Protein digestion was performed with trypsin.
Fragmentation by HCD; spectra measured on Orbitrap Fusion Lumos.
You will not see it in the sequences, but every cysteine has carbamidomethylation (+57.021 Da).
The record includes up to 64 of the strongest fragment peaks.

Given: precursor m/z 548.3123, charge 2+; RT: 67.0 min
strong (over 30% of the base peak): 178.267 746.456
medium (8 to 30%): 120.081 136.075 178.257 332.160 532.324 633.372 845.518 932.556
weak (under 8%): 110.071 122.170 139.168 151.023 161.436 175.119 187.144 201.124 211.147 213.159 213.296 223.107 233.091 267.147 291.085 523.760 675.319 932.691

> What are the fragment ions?
y1 +R = 175.119, y4 +FLP = 532.324, y5 +T = 633.372, y6 +L = 746.456, y7 +V = 845.518, y8 +S = 932.556, b2-H2O = 233.091, b3-H2O = 332.160, a2 = 223.107, internal VL = 213.159, F immonium = 120.081, Y immonium = 136.075

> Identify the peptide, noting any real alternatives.
YSVLTFLPR, 0.99